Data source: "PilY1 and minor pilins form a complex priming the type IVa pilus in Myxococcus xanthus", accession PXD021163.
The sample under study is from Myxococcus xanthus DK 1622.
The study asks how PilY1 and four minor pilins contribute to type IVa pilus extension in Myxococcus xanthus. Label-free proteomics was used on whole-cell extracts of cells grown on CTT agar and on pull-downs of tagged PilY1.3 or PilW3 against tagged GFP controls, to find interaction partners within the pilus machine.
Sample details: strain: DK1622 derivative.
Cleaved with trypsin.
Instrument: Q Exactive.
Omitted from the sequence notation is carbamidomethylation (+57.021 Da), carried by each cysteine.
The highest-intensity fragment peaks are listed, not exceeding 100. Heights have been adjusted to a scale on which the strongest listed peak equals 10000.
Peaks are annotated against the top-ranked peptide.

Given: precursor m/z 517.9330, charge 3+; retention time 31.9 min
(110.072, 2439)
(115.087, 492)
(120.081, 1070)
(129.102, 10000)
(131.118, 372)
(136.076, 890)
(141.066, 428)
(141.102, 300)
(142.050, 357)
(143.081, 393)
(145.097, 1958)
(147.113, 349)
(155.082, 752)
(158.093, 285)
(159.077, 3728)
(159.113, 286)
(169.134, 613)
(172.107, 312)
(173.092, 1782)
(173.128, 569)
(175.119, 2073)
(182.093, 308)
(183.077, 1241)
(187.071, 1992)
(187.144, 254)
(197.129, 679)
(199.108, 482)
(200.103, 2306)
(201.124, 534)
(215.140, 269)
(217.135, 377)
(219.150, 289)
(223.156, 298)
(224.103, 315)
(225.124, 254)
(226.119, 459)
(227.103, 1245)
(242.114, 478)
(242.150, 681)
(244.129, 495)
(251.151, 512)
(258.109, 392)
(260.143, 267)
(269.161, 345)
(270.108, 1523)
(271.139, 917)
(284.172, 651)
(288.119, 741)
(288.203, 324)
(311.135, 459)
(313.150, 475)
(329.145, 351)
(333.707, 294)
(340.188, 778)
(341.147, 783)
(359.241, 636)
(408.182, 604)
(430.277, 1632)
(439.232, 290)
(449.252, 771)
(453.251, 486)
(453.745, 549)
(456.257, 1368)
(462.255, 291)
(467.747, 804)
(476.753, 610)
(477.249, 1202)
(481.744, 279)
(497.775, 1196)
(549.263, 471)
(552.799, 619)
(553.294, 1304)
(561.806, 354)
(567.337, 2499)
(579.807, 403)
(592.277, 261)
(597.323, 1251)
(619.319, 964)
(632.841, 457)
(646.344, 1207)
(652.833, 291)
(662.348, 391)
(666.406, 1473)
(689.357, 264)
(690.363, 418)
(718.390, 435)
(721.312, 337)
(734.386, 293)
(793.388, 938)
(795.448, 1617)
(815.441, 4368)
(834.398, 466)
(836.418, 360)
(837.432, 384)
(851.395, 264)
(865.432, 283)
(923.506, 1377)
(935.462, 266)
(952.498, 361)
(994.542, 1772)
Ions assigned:
| m/z | ion |
|---|---|
| 110.07 | imm. H |
| 158.09 | y1-17 |
| 159.08 | a2 |
| 175.12 | y1 |
| 187.07 | b2 |
| 226.12 | internal ATA-18 |
| 244.13 | internal ATA |
| 270.11 | b3-18 |
| 271.14 | internal AAQ |
| 284.17 | y5(2+) |
| 288.12 | b3 |
| 288.20 | y2 |
| 311.14 | internal AQE-18 |
| 329.15 | internal AQE |
| 333.71 | y6(2+) |
| 341.15 | b4-18 |
| 359.24 | y3 |
| 430.28 | y4 |
| 453.25 | y8-18(2+) |
| 453.75 | y8-17(2+) |
| 462.26 | y8(2+) |
| 497.78 | y9(2+) |
| 552.80 | y10-18(2+) |
| 553.29 | y10-17(2+) |
| 561.81 | y10(2+) |
| 567.34 | y5 |
| 597.32 | y11(2+) |
| 632.84 | y12(2+) |
| 666.41 | y6 |
| 795.45 | y7 |
| 923.51 | y8 |
| 994.54 | y9 |
Top candidate: N[Deamidated]ATAAQAQEVHAAIR
Conf.: very strong, 98%
Chemical formula: C64H106N22O23
Precursor error: -1.9 ppm
Backbone bonds with an ion: 13 of 14
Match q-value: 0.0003
Protein match: Triosephosphate isomerase (tpiA, Q1D8I9)
Residues: 182-196
Organism: Myxococcus xanthus
Order taken from the database: N1-A2